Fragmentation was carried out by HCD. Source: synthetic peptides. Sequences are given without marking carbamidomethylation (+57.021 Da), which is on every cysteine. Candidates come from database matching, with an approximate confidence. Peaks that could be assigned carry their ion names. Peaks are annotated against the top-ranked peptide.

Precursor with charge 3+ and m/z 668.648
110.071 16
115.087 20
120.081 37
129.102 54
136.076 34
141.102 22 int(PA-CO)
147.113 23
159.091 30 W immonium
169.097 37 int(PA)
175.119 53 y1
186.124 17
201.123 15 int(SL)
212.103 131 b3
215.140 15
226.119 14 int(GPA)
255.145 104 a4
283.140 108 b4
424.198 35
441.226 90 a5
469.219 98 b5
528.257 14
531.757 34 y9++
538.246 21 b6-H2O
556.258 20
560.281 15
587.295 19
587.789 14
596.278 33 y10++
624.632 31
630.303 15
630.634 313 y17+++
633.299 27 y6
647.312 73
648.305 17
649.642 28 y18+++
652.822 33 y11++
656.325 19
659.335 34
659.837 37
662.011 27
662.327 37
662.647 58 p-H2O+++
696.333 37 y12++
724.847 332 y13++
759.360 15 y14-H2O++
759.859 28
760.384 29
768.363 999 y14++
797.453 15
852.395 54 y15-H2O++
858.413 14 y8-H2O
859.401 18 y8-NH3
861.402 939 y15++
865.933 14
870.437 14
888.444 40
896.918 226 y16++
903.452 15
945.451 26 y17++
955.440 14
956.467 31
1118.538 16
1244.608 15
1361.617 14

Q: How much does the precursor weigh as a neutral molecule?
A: 2002.922 Da [(m/z − 1.00728) × 3].

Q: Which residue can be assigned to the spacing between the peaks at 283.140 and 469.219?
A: Here the gap is 186.079, a match for tryptophan (W) with its residue mass of 186.079.

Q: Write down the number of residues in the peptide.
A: Number of residues: 19.

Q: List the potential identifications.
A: GGPAWSGSLEWSRQSAGDR
P(correct): 99%
Other possibilities: -